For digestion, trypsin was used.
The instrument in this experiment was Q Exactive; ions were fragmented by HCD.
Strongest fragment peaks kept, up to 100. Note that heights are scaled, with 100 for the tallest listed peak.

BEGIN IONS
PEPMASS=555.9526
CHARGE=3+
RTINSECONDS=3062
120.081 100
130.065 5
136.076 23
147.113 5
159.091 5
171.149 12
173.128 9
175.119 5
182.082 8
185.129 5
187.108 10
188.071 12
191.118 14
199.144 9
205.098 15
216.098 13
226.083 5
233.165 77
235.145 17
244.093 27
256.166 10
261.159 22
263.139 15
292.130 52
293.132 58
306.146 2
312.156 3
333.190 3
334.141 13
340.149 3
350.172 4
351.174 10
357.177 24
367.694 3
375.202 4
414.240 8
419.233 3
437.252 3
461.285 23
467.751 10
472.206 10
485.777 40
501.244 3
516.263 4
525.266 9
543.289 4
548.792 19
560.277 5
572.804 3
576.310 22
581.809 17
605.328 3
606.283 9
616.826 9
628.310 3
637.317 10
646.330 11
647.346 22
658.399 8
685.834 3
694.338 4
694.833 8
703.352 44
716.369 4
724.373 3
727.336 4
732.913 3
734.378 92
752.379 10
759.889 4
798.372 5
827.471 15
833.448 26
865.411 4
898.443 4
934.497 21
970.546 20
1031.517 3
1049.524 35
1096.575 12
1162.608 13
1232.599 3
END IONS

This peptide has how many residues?
The peptide has 15 residues.

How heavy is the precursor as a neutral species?
1664.836 Da [(m/z − 1.00728) × 3].

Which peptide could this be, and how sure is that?
FLNELDTVSADSARK (very strong)

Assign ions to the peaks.
F immonium 120.081
y1 147.113
internal-VS 187.108
internal-NE-CO 216.098
internal-NE-H2O 226.083
a2 233.165
internal-NE 244.093
b2 261.159
internal-LNE 357.177
y7++ 367.694
b3 375.202
y4 461.285
y9++ 467.751
internal-NELD 472.206
y10-H2O++ 516.263
y10++ 525.266
y11-H2O++ 572.804
y5 576.310
y11++ 581.809
y12-H2O++ 637.317
y12++ 646.330
y6 647.346
y13-H2O++ 694.338
y13-NH3++ 694.833
y13++ 703.352
y7-H2O 716.369
y7 734.378
y14++ 759.889
y8 833.448
y9 934.497
y10-H2O 1031.517
y10 1049.524
y11 1162.608